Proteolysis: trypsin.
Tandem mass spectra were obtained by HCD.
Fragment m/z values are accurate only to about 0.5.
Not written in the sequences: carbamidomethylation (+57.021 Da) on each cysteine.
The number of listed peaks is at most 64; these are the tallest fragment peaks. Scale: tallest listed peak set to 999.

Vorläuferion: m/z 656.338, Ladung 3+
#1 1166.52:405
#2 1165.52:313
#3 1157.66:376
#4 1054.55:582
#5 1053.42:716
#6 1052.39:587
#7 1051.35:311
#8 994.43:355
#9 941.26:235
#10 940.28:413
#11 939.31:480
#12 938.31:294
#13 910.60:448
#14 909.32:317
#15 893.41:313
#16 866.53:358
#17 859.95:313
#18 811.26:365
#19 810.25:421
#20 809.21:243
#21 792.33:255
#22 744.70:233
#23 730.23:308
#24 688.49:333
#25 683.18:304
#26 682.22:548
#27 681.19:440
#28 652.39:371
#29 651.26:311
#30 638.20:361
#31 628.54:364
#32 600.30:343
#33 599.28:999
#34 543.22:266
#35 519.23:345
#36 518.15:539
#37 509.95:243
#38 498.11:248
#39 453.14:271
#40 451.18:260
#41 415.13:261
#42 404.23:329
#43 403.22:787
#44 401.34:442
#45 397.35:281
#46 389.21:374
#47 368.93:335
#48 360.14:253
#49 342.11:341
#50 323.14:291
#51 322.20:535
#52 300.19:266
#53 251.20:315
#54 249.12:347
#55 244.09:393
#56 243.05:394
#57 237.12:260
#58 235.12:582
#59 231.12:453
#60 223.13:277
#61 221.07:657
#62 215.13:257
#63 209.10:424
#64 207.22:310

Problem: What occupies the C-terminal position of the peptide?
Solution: Lysine [K].

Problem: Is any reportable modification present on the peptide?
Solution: No, there is none to report.

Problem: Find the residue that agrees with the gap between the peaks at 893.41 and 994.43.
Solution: The spacing comes out at 101.02. That corresponds to threonine (T), residue mass 101.05.

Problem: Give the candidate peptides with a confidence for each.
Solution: FTELTAFYTYMPINKK [firm]

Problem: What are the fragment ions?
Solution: 221.07: a2; 249.12: b2; 300.19: y5^2; 360.14: b3-H2O; 389.21: y3; 498.11: y8^2; 599.28: y5; 600.30: y5+i; 688.49: y11^2; 730.23: y6; 792.33: b7-H2O; 810.25: b7; 859.95: y14^2; 893.41: y7; 910.60: y15^2; 994.43: y8; 1157.66: y9

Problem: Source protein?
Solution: Oligopeptide ABC transporter periplasmic oligopeptide-binding protein OppA (oppA, A0A165B611), residues 181 to 196.

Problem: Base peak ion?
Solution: At m/z 599.28: y5, corresponding to the last 5 residues (PINKK), charge 1+.